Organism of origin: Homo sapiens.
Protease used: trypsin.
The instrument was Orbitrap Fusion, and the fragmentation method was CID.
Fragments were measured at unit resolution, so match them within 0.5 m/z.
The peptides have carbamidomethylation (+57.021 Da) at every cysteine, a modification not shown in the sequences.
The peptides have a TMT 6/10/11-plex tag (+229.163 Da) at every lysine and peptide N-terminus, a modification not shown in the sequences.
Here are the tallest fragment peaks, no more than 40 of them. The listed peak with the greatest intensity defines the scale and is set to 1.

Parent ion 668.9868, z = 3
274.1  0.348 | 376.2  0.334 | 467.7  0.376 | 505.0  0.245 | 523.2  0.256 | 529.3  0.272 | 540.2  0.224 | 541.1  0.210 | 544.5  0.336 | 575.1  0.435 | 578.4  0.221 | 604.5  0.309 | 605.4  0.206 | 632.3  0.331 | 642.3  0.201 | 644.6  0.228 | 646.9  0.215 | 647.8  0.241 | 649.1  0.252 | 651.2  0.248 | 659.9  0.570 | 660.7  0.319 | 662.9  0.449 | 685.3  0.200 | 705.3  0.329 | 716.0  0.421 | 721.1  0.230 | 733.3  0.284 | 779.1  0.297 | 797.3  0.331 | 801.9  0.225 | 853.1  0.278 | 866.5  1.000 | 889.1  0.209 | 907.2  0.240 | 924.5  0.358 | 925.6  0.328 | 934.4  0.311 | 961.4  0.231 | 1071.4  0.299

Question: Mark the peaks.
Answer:
* 866.5 = b12(2+)
* 659.9 = b9-18(2+)
* 662.9 = prec-18(3+)
* 575.1 = b3
* 716.0 = y11(2+)
* 467.7 = y7(2+)
* 924.5 = b6
* 274.1 = y2
* 797.3 = y6
* 934.4 = y7
* 604.5 = b8(2+)
* 1071.4 = b7
* 733.3 = b10(2+)
* 523.2 = y4-17
* 651.2 = y5-18
* 801.9 = b11(2+)
* 540.2 = y4
* 642.3 = y10(2+)

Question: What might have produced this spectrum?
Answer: ETDFMAFHQEHEVR
Reliability: 0.99
Close rivals: nothing close

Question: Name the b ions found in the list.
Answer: b3, b6, b7, b8, b10, b11 and b12.